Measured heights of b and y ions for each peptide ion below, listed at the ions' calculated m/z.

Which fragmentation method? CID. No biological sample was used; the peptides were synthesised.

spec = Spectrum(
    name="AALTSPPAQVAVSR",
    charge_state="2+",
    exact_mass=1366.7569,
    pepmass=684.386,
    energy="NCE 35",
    mz_values=np.array([256.166, 262.151, 357.213, 361.219, 414.240, 432.257, 444.245, 462.767, 506.283, 531.325, 541.298, 556.807, 613.349, 638.351, 648.867, 659.383, 709.388, 730.421, 827.473, 837.446, 924.526, 936.515, 1007.552, 1011.558, 1106.620, 1112.606, 1193.652, 1225.690]),
    intensity_values=np.array([2, 5, 6, 2, 1, 5, 15, 28, 7, 3, 2, 14, 17, 4, 6, 3, 1, 8, 8, 3, 100, 5, 2, 30, 4, 8, 1, 1]),
    label=["b3", "y2", "b4", "y3", "y8²⁺", "y4", "b5", "y9²⁺", "y10²⁺", "y5", "b6", "y11²⁺", "y12²⁺", "b7", "y13²⁺", "y6", "b8", "y7", "y8", "b9", "y9", "b10", "b11", "y10", "b12", "y11", "b13", "y12"]
)

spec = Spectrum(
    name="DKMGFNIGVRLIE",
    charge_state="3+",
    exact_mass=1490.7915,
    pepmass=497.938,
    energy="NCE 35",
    mz_values=np.array([148.060, 188.088, 216.599, 244.129, 261.145, 290.133, 315.203, 343.713, 347.155, 374.229, 375.170, 400.255, 457.277, 481.742, 530.330, 559.322, 559.792, 579.260, 616.334, 624.842, 629.398, 672.876, 686.420, 693.302, 799.504, 806.387, 863.408, 913.547, 962.476, 1060.615, 1248.677]),
    intensity_values=np.array([9, 1, 1, 3, 6, 1, 2, 16, 5, 2, 1, 8, 2, 6, 12, 1, 9, 2, 34, 4, 15, 100, 71, 19, 3, 9, 2, 1, 1, 1, 1]),
    label=["y1", "b3²⁺", "b4²⁺", "b2", "y2", "b5²⁺", "y5²⁺", "y6²⁺", "b6²⁺", "y3", "b3", "y7²⁺", "y8²⁺", "b9²⁺", "y4", "y10²⁺", "b10²⁺", "b5", "b11²⁺", "y11²⁺", "y5", "b12²⁺", "y6", "b6", "y7", "b7", "b8", "y8", "b9", "y9", "y11"]
)

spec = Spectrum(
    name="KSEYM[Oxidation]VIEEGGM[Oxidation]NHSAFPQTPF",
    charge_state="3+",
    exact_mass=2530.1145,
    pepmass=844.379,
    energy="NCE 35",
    mz_values=np.array([263.139, 328.141, 345.177, 364.187, 434.218, 492.245, 508.240, 516.251, 563.260, 573.272, 589.298, 620.282, 655.276, 675.301, 736.366, 750.821, 754.344, 768.333, 807.404, 819.350, 832.854, 867.428, 889.396, 894.436, 898.385, 938.930, 971.919, 1012.448, 1020.445, 1031.495, 1084.475, 1134.999, 1145.537, 1158.501, 1182.535, 1183.525, 1202.017, 1239.556, 1292.573, 1349.594, 1386.592, 1406.616, 1500.635, 1535.658, 1942.831]),
    intensity_values=np.array([7, 1, 1, 3, 1, 1, 1, 1, 1, 2, 23, 4, 1, 4, 5, 4, 7, 3, 4, 5, 14, 1, 3, 1, 10, 2, 100, 2, 9, 2, 15, 75, 2, 2, 2, 5, 3, 1, 1, 1, 1, 1, 1, 1, 1]),
    label=["y2", "b5²⁺", "b3", "y3", "b7²⁺", "y4", "b4", "y9²⁺", "b9²⁺", "y10²⁺", "y5", "b11²⁺", "b5", "y12²⁺", "y6", "b13²⁺", "b6", "y14²⁺", "y7", "b14²⁺", "y15²⁺", "b7", "y16²⁺", "y8", "b16²⁺", "y17²⁺", "b17²⁺", "y18²⁺", "b18²⁺", "y9", "b19²⁺", "b20²⁺", "y10", "y20²⁺", "b10", "b21²⁺", "y21²⁺", "b11", "y11", "y12", "b12", "y13", "b13", "y14", "b17"]
)

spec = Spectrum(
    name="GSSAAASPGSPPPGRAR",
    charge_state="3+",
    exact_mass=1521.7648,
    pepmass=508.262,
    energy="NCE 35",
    mz_values=np.array([145.061, 175.119, 201.632, 230.143, 232.093, 246.156, 278.669, 303.130, 327.196, 374.167, 375.722, 402.257, 419.238, 445.204, 447.749, 459.279, 496.275, 532.236, 539.791, 556.331, 575.310, 610.828, 629.289, 639.315, 646.347, 653.384, 686.310, 689.863, 733.379, 773.342, 870.395]),
    intensity_values=np.array([1, 1, 1, 1, 1, 1, 1, 2, 1, 4, 1, 1, 1, 4, 1, 1, 100, 2, 16, 1, 21, 32, 1, 1, 8, 1, 1, 7, 1, 1, 1]),
    label=["b2", "y1", "y3²⁺", "y4²⁺", "b3", "y2", "y5²⁺", "b4", "y6²⁺", "b5", "y7²⁺", "y3", "y8²⁺", "b6", "y9²⁺", "y4", "y10²⁺", "b7", "y11²⁺", "y5", "y12²⁺", "y13²⁺", "b8", "b15²⁺", "y14²⁺", "y6", "b9", "y15²⁺", "y16²⁺", "b10", "b11"]
)

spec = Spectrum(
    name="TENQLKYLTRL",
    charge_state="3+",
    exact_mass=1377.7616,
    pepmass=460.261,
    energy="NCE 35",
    mz_values=np.array([132.102, 195.129, 231.098, 251.671, 288.203, 333.203, 345.140, 357.693, 389.251, 397.250, 439.224, 453.792, 473.199, 495.766, 502.335, 517.821, 546.290, 574.843, 586.283, 624.341, 639.364, 665.398, 714.378, 793.493, 877.441, 906.577, 990.525]),
    intensity_values=np.array([1, 1, 14, 1, 1, 5, 1, 2, 17, 7, 5, 1, 2, 1, 12, 7, 1, 100, 8, 2, 29, 18, 2, 1, 2, 1, 1]),
    label=["y1", "y3²⁺", "b2", "y4²⁺", "y2", "y5²⁺", "b3", "b6²⁺", "y3", "y6²⁺", "b7²⁺", "y7²⁺", "b4", "b8²⁺", "y4", "y8²⁺", "b9²⁺", "y9²⁺", "b5", "b10²⁺", "y10²⁺", "y5", "b6", "y6", "b7", "y7", "b8"]
)

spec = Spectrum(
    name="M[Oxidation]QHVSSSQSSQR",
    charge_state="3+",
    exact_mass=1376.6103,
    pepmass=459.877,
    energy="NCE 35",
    mz_values=np.array([175.119, 239.124, 300.134, 303.154, 303.178, 346.670, 387.166, 390.186, 390.210, 413.160, 451.195, 477.242, 483.236, 494.711, 512.229, 538.227, 599.261, 602.257, 605.300, 686.293, 692.332, 773.325, 779.364, 866.396]),
    intensity_values=np.array([6, 8, 8, 12, 12, 10, 22, 29, 29, 7, 100, 93, 4, 21, 6, 6, 14, 14, 13, 7, 6, 8, 4, 3]),
    label=["y1", "y4²⁺", "b5²⁺", "y5²⁺", "y2", "y6²⁺", "b7²⁺", "y7²⁺", "y3", "b3", "b8²⁺", "y4", "y9²⁺", "b9²⁺", "b4", "b10²⁺", "b5", "b11²⁺", "y5", "b6", "y6", "b7", "y7", "y8"]
)